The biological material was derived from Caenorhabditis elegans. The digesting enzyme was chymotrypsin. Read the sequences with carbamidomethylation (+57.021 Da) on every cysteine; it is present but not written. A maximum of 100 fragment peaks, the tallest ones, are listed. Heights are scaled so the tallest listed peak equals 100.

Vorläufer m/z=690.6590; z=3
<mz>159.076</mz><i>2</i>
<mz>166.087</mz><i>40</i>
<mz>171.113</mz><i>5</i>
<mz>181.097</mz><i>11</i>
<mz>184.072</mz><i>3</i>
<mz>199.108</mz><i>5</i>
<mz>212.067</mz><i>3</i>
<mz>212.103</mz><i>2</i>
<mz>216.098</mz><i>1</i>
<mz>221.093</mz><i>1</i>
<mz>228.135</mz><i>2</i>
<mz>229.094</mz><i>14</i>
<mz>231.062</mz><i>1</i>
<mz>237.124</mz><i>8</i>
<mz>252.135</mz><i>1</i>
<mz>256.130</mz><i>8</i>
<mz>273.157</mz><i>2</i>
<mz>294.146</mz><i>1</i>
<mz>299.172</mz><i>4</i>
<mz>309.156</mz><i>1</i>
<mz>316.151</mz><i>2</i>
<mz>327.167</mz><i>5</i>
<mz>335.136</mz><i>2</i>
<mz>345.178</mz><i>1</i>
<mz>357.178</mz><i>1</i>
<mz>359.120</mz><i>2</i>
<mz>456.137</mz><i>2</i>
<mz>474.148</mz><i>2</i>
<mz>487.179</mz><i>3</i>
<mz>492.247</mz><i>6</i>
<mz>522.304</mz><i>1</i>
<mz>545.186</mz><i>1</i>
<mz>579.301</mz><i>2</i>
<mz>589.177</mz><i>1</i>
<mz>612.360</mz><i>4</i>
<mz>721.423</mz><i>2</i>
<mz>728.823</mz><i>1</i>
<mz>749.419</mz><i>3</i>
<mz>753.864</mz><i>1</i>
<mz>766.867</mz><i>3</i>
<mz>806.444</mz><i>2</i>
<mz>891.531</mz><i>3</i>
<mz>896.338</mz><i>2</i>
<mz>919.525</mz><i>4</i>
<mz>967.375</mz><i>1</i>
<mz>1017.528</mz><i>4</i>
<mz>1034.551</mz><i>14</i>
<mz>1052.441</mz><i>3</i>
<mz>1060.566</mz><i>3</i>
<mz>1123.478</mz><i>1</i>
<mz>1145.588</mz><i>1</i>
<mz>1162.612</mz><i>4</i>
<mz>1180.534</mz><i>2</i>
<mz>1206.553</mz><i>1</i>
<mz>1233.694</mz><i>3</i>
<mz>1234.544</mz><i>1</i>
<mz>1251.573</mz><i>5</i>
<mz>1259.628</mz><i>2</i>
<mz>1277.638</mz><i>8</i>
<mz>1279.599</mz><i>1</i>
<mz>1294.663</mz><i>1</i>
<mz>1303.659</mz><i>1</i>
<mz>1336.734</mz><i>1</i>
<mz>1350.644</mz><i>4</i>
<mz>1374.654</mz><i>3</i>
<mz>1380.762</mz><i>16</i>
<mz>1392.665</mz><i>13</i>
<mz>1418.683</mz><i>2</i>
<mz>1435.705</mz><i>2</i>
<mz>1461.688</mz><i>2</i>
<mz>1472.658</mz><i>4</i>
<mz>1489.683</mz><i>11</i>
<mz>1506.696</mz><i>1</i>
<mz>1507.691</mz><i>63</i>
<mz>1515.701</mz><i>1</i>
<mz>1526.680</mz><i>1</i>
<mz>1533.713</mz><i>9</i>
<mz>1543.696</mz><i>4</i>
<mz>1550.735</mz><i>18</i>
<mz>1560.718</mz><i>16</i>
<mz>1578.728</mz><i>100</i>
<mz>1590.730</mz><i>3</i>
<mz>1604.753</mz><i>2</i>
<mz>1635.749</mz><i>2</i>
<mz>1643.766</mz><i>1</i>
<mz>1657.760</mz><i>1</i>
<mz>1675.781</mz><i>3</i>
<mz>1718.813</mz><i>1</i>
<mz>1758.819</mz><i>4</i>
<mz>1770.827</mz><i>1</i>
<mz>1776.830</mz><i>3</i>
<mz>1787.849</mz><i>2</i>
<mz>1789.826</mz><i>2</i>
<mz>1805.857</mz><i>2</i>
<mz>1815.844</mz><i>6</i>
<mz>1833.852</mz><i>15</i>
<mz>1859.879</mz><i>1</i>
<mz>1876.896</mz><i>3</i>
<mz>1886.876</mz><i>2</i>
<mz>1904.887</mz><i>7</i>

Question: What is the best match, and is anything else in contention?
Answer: NNVKRHGLDQDDDAPTGAF (prob. 99%)

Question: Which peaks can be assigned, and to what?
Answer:
166.087	y1
237.124	y2
294.146	y3
492.247	y5
229.094	b2
612.360	b5
749.419	b6
806.444	b7
919.525	b8
1034.551	b9
1162.612	b10
1277.638	b11
1392.665	b12
1507.691	b13
1578.728	b14
1675.781	b15
1776.830	b16
1833.852	b17
1904.887	b18
212.067	b2-NH3
1017.528	b9-NH3
1145.588	b10-NH3
1259.628	b11-H2O
1374.654	b12-H2O
1489.683	b13-H2O
1560.718	b14-H2O
1657.760	b15-H2O
1758.819	b16-H2O
1815.844	b17-H2O
1886.876	b18-H2O
721.423	a6
891.531	a8
1550.735	a14
1805.857	a17
1876.896	a18
159.076	internal TG
171.113	internal GL
181.097	internal PT-H2O
199.108	internal PT
231.062	internal DD
256.130	internal PTG
327.167	internal APTG
357.178	internal LDQ
359.120	internal DQD
474.148	internal DQDD

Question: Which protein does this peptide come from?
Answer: Probable rRNA-processing protein EBP2 homolog (C18A3.3, Q09958), residues 240 to 258.

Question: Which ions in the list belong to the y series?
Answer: y1, y2, y3 and y5.

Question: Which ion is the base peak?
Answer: The identity of the m/z 1578.728 peak is b14: the first 14 residues (NNVKRHGLDQDDDA), charge 1+.